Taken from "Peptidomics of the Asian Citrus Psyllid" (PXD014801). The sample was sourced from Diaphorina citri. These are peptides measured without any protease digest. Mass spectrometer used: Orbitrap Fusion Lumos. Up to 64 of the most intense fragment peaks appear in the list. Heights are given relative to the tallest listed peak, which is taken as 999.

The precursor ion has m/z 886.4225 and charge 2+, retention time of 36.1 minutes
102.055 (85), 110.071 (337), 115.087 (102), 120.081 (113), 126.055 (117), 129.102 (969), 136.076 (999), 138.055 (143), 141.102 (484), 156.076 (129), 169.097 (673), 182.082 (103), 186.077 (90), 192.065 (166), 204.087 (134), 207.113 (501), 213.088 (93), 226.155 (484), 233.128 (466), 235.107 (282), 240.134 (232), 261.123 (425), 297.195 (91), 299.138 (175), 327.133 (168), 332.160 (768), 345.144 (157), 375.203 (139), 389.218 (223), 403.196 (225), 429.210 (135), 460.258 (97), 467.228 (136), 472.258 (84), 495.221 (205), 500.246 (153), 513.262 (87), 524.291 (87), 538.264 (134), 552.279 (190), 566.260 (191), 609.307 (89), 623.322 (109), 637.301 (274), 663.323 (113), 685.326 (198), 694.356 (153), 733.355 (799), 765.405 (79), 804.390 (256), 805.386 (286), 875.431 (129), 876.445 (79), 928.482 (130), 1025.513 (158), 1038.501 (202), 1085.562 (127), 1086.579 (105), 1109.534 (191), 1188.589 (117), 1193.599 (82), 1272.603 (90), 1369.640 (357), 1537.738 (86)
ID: YAPAPYAYAAPKYYY
Conf.: very strong, 99%
Molecular formula: C90H114N16O22
Calculated monoisotopic mass: 1770.8294 Da
Bond coverage: 11 of 14
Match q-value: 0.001
Protein: Adhesive plaque matrix protein-like (LOC103514031, A0A1S4EHC4)
Position in protein: 475-489
Species: Diaphorina citri
Observed mass: 1770.830 Da
Stretches of unproven order: Y1-A2, P11-Y13
Annotated peaks:
102.055 85 ?
110.071 337 ?
115.087 102 ?
120.081 113 ?
126.055 117 ?
129.102 969 ?
136.076 999 immonium Y
138.055 143 ?
141.102 484 ?
156.076 129 ?
169.097 673 ?
182.082 103 y(1)
186.077 90 ?
192.065 166 ?
204.087 134 ?
207.113 501 a(2)
213.088 93 ?
226.155 484 ?
233.128 466 ?
235.107 282 b(2)
240.134 232 int(APA)
261.123 425 ?
297.195 91 int(APK)
299.138 175 ?
327.133 168 y(2)-18
332.160 768 b(3)
345.144 157 y(2)
375.203 139 a(4)
389.218 223 int(PKY)
403.196 225 b(4)
429.210 135 int(PAPY)
460.258 97 int(APKY)
467.228 136 ?
472.258 84 a(5)
495.221 205 int(PYAY)
500.246 153 b(5)
513.262 87 ?
524.291 87 ?
538.264 134 ?
552.279 190 int(PKYY)
566.260 191 int(PYAYA)
609.307 89 ?
623.322 109 ?
637.301 274 int(PYAYAA)
663.323 113 b(6)
685.326 198 y(11)^2
694.356 153 ?
733.355 799 y(5)
765.405 79 ?
804.390 256 y(6)
805.386 286 ?
875.431 129 y(7)
876.445 79 ?
928.482 130 ?
1025.513 158 ?
1038.501 202 y(8)
1085.562 127 ?
1086.579 105 ?
1109.534 191 y(9)
1188.589 117 ?
1193.599 82 ?
1272.603 90 y(10)
1369.640 357 y(11)
1537.738 86 y(13)